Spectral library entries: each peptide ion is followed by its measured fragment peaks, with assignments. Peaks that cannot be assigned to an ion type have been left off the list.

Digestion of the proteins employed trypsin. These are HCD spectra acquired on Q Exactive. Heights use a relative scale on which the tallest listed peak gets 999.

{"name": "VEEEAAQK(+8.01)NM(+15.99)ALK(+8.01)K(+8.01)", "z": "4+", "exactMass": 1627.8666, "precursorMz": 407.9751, "peak_list": [[101.072, 135, "imm Q"], [102.056, 629, "imm E"], [137.117, 999, "y1-H2O"], [155.127, 330, "y1"], [201.124, 369, "a2"], [229.119, 175, "b2"], [291.237, 179, "y2"], [436.777, 86, "y7(2+)"], [492.294, 163, "y8-NH3(2+)"], [504.326, 88, "y9-CH4SO(2+)"], [536.324, 169, "y9(2+)"], [539.842, 100, "y10-CH4SO(2+)"], [571.846, 143, "y10(2+)"], [672.438, 70, "y6-CH4SO"], [736.439, 81, "y6"]]}
P(correct): 99%

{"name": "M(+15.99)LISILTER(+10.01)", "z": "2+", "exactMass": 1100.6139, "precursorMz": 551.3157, "peak_list": [[102.056, 40, "imm E"], [185.128, 276, "y1"], [197.128, 122, "b2-CH4SO"], [201.124, 127, "int(IS)"], [233.132, 999, "a2"], [261.128, 466, "b2"], [310.213, 192, "b3-CH4SO"], [314.171, 39, "y2"], [374.211, 356, "b3"], [415.218, 57, "y3"], [519.314, 107, "precursor-CH4SO(2+)"], [528.304, 213, "y4"], [641.386, 132, "y5"], [728.419, 970, "y6"], [841.503, 707, "y7"], [954.587, 58, "y8"]]}
P(correct): 99%